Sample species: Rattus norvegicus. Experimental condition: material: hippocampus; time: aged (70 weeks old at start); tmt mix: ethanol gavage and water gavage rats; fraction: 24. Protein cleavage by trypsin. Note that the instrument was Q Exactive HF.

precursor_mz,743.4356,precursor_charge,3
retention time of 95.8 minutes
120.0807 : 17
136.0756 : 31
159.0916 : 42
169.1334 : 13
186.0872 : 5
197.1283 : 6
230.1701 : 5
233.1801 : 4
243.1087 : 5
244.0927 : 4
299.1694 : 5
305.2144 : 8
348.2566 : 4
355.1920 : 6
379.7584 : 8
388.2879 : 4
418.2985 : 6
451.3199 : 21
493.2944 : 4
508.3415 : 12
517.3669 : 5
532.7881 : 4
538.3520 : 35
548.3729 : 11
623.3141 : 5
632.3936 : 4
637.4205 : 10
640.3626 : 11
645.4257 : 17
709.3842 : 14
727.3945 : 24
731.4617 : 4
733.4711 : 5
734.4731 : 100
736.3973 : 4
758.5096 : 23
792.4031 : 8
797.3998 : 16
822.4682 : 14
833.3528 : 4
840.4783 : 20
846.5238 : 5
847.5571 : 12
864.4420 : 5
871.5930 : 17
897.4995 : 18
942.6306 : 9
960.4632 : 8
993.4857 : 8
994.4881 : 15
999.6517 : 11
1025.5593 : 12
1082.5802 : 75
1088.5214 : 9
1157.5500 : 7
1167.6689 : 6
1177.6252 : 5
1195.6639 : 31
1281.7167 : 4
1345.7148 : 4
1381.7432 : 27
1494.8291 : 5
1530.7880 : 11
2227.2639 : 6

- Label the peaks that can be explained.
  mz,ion
451.3199,y1+
538.3520,y2+
637.4205,y3+
734.4731,y4+
847.5571,y5+
493.2944,b2+
640.3626,b3+
727.3945,b4+
840.4783,b5+
897.4995,b6+
1025.5593,b7+
1082.5802,b8+
1195.6639,b9+
1381.7432,b10+
1494.8291,b11+
709.3842,b4-H2O+
822.4682,b5-H2O+
1167.6689,a9+
169.1334,int PV-CO
186.0872,int GQ
197.1283,int PV
243.1087,int GQG
299.1694,int LGQ
120.0807,imm(F)
159.0916,imm(W)
305.2144,tag ion

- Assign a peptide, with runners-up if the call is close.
  (+304.21)-STFSLGQGLWLPVSK(+304.21) (confident, 99%)